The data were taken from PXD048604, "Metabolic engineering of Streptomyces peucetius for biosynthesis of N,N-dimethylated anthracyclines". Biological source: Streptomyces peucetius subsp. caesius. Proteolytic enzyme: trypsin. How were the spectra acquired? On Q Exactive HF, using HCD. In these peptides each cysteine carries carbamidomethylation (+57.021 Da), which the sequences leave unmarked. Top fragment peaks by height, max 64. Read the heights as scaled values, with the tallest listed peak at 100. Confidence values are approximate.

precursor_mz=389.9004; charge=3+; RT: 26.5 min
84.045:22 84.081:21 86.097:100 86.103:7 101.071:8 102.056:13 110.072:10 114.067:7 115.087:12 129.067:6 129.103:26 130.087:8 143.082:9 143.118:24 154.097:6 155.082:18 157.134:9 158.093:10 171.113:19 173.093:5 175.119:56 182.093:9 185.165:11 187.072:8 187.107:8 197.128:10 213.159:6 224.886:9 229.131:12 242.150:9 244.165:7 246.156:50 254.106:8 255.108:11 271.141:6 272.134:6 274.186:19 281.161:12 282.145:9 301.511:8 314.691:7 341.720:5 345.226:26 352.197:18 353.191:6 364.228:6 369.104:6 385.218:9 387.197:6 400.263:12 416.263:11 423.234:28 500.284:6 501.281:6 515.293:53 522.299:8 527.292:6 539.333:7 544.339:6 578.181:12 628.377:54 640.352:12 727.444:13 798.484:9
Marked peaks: 84.05 imm Q-NH3, 84.08 imm K-NH3, 86.10 imm L/I, 101.07 a1, 129.10 y1-H2O, 130.09 y1-NH3, 182.09 b2-H2O, 242.15 internal-AVA, 244.17 y2, 281.16 b3-H2O, 282.15 b3-NH3, 314.69 y5 2+, 352.20 b4-H2O, 364.23 y6 2+, 385.22 internal-IDR, 400.26 y3, 423.23 b5-H2O, 515.29 y4, 522.30 b6-H2O, 628.38 y5, 727.44 y6, 798.48 y7
Putative peptide: QAVAAVIDRPK, probability 99%
Mods: none; Molecular formula: C51H90N16O15; Error: +1.9 ppm; Bonds covered: 6 of 10; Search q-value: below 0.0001; Precursor neutral mass: 1166.679 Da; Order not shown by the fragments: Q1-A4, P10-K11